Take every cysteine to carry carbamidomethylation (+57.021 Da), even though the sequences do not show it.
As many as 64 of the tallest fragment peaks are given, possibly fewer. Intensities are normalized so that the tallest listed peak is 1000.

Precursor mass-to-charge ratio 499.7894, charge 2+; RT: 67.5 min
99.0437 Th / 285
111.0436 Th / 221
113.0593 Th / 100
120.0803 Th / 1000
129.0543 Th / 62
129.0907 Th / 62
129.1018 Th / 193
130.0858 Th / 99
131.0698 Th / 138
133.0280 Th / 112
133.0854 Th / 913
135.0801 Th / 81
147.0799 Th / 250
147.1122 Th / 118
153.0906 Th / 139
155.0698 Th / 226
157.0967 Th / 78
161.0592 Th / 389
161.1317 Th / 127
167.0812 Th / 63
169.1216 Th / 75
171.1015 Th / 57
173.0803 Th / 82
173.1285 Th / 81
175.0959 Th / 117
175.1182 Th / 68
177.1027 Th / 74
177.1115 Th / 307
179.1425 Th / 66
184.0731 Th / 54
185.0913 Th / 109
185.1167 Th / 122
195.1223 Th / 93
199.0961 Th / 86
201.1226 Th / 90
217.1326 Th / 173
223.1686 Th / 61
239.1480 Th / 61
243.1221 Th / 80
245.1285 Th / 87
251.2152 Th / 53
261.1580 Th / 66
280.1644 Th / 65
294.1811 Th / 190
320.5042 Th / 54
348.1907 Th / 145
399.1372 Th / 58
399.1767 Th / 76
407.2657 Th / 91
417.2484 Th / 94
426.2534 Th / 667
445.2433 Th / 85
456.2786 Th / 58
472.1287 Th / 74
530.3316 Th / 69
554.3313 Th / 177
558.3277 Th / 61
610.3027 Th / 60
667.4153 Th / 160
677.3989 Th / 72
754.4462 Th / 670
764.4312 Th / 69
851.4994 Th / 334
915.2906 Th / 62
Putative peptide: FPSIFLFK - 0.99
Precursor error: +0.6 ppm
Bond coverage: 7 of 7
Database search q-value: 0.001
Protein: Protein windbeutel (wbl, O44342)
Position in protein: 105-112
Precursor neutral mass: 997.564 Da
Peptide ends: one end was not made by the enzyme
Stretches of unproven order: none
Marked peaks: 120.0803 = F immonium, 754.4462 = y6, 426.2534 = y7(2+), 851.4994 = y7, 129.1018 = y1-H2O, 294.1811 = y2, 554.3313 = y4, 217.1326 = a2, 667.4153 = y5, 348.1907 = internal SIF, 147.1122 = y1, 130.0858 = y1-NH3, 417.2484 = y7-H2O(2+), 407.2657 = y3, 245.1285 = b2, 445.2433 = b4, 558.3277 = internal PSIFL

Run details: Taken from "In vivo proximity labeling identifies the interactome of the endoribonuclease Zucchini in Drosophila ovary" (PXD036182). Taxon: Drosophila melanogaster. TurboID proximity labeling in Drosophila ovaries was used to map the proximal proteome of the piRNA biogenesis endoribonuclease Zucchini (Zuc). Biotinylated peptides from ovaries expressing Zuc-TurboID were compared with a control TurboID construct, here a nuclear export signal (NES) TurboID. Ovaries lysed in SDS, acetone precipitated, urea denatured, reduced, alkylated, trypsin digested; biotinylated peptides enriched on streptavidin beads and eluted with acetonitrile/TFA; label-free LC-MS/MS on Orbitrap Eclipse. Recorded for this sample: material: ovary; extract: streptavidin-enriched biotinylated peptides. Proteolysis was carried out with trypsin. The instrument in this experiment was Orbitrap Eclipse; ions were fragmented by HCD.